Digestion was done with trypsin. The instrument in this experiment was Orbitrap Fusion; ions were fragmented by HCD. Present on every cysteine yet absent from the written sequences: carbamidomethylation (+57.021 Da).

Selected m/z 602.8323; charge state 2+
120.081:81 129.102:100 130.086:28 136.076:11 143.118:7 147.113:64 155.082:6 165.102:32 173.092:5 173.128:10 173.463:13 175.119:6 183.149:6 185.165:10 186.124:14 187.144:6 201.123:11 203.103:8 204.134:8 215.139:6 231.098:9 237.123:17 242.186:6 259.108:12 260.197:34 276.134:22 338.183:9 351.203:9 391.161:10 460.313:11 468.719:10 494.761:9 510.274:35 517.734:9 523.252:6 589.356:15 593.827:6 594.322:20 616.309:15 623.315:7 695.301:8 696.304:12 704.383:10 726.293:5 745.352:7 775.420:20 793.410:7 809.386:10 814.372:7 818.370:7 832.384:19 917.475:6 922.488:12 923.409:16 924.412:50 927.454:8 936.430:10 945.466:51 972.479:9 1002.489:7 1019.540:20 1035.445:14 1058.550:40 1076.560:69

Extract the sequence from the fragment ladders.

Precursor m/z 602.8323, charge 2+, neutral mass 1203.650 Da.

Take water plus a proton (19.018) as the start and read the y series from the C-terminus:
y1 147.113: +128.095 = K
y2 260.197: +113.084 = L/I
y4 460.313: +200.116 = a mass that would fit L/I + S, or T + V
y5 589.356: +129.043 = E
y6 704.383: +115.027 = D
y7 775.420: +71.037 = A
y8 922.488: +147.068 = F
y9 1019.540: +97.052 = P
y10 1076.560: +57.020 = G
From the final y ion to the full peptide (MH+): 128.10 = K

b ladder, read from the N-terminal end, beginning with a proton (1.007):
b2 186.124: +185.117 = a mass that would fit G + K
b(n) 616.309: +430.185 = residues not identified by this step
b(n) 745.352: +129.043 = E
b(n) 832.384: +87.032 = S
b(n) 945.466: +113.082 = L/I
b(n) 1058.550: +113.084 = L/I
From the end of the b ladder to the whole peptide (MH+, less water): 128.10 = K

Peptide matched to the spectrum: KGPFADESLLK, computed mass 1203.650 Da. Note that the steps do not separate L from I.

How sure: very strong
Fragment matches: 147.113 (y1) | 260.197 (y2) | 460.313 (y4) | 589.356 (y5) | 704.383 (y6) | 775.420 (y7) | 922.488 (y8) | 1019.540 (y9) | 510.274 (y9(2+)) | 1076.560 (y10) | 186.124 (b2) | 616.309 (b6) | 745.352 (b7) | 832.384 (b8) | 945.466 (b9) | 1058.550 (b10) | 129.102 (y1-18) | 130.086 (y1-17) | 242.186 (y2-18) | 814.372 (b8-18) | 927.454 (b9-18) | 917.475 (a9) | 593.827 (precursor-18(2+)) | 594.322 (precursor-17(2+)) | 155.082 (internal-GP) | 173.128 (internal-SL-28) | 201.123 (internal-SL) | 120.081 (F immonium)